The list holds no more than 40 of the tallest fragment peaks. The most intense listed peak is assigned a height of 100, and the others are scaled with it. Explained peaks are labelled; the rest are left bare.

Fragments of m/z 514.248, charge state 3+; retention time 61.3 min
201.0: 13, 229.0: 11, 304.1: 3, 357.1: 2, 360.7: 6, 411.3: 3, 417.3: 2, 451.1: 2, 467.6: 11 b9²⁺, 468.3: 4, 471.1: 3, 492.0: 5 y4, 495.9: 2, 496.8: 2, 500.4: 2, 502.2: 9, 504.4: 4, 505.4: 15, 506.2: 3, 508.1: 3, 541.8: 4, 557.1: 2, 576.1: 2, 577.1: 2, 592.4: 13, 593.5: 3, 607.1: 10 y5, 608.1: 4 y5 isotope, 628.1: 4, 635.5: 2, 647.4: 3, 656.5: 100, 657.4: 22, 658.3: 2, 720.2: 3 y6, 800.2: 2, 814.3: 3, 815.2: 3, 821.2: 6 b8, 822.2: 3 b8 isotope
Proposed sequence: VDSSN[Deamidated]GFLIDGYPR [80%]

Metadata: Digestion protease: trypsin. The fragments were produced by CID. Fragment m/z values are accurate only to about 0.5.